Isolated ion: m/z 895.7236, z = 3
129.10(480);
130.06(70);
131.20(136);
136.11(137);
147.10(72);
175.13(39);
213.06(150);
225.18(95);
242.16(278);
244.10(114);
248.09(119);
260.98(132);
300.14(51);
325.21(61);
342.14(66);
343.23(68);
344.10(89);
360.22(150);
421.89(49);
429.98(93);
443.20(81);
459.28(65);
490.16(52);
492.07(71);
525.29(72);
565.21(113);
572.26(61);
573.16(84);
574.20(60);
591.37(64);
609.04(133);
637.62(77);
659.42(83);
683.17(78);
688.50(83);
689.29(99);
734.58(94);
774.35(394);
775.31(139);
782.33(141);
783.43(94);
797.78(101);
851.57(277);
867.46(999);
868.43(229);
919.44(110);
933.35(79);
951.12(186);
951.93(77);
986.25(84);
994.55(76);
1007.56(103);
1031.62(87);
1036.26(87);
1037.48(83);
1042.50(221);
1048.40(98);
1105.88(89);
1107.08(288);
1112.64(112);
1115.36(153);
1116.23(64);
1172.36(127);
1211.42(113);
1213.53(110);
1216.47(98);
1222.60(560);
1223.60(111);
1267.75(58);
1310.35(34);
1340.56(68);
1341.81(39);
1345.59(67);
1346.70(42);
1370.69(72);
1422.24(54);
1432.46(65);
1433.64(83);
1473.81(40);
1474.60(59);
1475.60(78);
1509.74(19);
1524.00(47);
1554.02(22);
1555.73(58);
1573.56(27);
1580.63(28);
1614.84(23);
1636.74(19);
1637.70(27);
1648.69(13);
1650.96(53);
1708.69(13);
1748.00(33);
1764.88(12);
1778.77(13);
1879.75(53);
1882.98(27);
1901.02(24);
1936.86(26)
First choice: SSERWQPDTEEEYEDSSGNVVNK 99%
Error: +0.6 ppm
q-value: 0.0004
Measured neutral mass: 2684.149 Da
Assignments: 129.10 [y1-H2O], 774.35 [b6], 360.22 [y3], 775.31 [b6 isotope], 136.11 [immonium Y], 131.20 [y2++], 609.04 [b10++], 260.98 [y2], 244.10 [y2-NH3], 1211.42 [y11], 919.44 [y9], 1216.47 [b10], 1048.40 [y10], 573.16 [y5], 986.25 [b8], 443.20 [b4-NH3], 1340.56 [y12], 343.23 [y3-NH3], 1345.59 [b11], 342.14 [y3-H2O], 459.28 [y4], 1474.60 [b12], 1346.70 [b11 isotope], 175.13 [b2], 1580.63 [y14-H2O], 1637.70 [b13]

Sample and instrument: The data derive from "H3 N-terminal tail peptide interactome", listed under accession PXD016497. This sample is of Xenopus laevis origin. Streptavidin beads carrying biotinylated H3.3 tail peptides incubated with interphase or mitotic egg extracts, washed, on-bead trypsin/LysC digestion, C18 StageTip desalting; RSLCnano nanoLC coupled to an Orbitrap Fusion Tribrid; Sequest HF search (Proteome Discoverer). Recorded for this sample: material: egg extract; extract: biotinylated H3.3 N-terminal tail peptide pull-down, streptavidin beads. The digesting enzyme was trypsin. The experiment used HCD for fragmentation. Low-resolution MS/MS; allow 0.5 m/z on fragment masses.